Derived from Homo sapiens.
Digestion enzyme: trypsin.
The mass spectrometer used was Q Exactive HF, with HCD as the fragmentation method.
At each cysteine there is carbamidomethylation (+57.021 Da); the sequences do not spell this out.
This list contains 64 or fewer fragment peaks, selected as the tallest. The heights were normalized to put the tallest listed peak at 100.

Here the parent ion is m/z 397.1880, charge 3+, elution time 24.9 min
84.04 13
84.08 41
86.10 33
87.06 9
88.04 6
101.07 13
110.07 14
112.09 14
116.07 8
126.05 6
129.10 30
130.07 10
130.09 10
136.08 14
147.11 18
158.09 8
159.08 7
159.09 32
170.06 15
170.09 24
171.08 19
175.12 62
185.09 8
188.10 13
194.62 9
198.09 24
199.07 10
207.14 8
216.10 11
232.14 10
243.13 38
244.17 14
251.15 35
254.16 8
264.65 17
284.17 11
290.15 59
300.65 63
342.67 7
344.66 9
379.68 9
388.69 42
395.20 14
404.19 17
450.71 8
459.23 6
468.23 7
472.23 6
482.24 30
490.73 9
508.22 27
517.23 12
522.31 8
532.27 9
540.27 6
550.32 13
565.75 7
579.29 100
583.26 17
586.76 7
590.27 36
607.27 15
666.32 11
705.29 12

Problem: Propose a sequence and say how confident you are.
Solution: {"RRGDDWNDR": "99%"}

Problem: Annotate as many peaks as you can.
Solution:
* 87.06 = imm N
* 88.04 = imm D
* 112.09 = imm R-NH3
* 158.09 = y1-NH3+
* 159.09 = imm W
* 175.12 = y1+
* 243.13 = b4++
* 290.15 = y2+
* 300.65 = b5++
* 404.19 = y3+
* 450.71 = b7++
* 468.23 = b4-NH3+
* 508.22 = b8++
* 517.23 = y8++
* 583.26 = b5-NH3+
* 590.27 = y4+
* 705.29 = y5+